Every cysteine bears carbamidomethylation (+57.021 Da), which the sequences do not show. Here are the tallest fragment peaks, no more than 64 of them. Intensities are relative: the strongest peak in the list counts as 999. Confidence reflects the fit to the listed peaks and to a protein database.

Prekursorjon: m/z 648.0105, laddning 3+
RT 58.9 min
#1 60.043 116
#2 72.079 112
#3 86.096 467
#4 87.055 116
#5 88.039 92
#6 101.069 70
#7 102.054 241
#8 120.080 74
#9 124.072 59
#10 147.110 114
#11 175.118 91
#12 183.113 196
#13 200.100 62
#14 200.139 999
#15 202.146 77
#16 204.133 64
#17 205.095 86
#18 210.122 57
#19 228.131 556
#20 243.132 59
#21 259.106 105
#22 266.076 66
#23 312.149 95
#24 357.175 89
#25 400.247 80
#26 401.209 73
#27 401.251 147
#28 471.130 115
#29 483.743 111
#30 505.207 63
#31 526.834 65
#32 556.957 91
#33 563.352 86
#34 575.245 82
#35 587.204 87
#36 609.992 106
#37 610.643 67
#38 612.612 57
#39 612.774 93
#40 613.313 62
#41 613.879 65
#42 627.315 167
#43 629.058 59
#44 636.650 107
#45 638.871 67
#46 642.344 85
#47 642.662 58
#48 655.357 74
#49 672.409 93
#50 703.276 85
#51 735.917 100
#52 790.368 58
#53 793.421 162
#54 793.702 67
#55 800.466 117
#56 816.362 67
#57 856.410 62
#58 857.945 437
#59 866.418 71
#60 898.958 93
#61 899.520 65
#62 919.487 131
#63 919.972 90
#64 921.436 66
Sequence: NLEDDETLLVQSGKPVGK
Estimated confidence: confident, 99%
Elemental formula: C83H140N22O31
Calculated mass: 1941.0055 Da
Error: +2.2 ppm
Matched intensity: 57%
Bond coverage: 11 of 17
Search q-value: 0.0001
Protein match: Probable urocanate hydratase (hutU, I3RB40)
Position in protein: 87-104
Taxon: Haloferax mediterranei
Measured neutral mass: 1941.010 Da
Order not fixed by the main ion series: D5-E6, S12-V16
Peak identities:
  60.043 S immonium
  72.079 V immonium
  86.096 L/I immonium
  87.055 a_1
  88.039 D immonium
  101.069 Q immonium
  102.054 E immonium
  147.110 y_1
  200.139 a_2
  204.133 y_2
  210.122 b_2-H2O
  228.131 b_2
  243.132 int LE
  357.175 b_3
  563.352 y_11++
  609.992 y_17+++
  613.879 y_12++
  642.344 precursor-NH3+++
  672.409 y_7
  735.917 y_14++
  793.421 y_15++
  800.466 y_8
  857.945 y_16++
  899.520 y_9

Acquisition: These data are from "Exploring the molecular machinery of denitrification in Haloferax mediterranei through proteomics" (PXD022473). Source species: Haloferax mediterranei ATCC 33500. Conditions of this sample: strain: R-4 (ATCC 33500); material: membrane fraction (detergent micelles); genotype: wild type; treatment: anaerobic with 50 mM nitrate (denitrifying); time: 6 days anaerobic incubation; medium: 20% salt water with 0.5% yeast extract; extract: Triton X-100 solubilised membrane proteins; method: reversed-phase peptide LC, positive ESI QTOF, Auto MS/MS. Proteins were subjected to digestion with trypsin. The data were collected using CID fragmentation.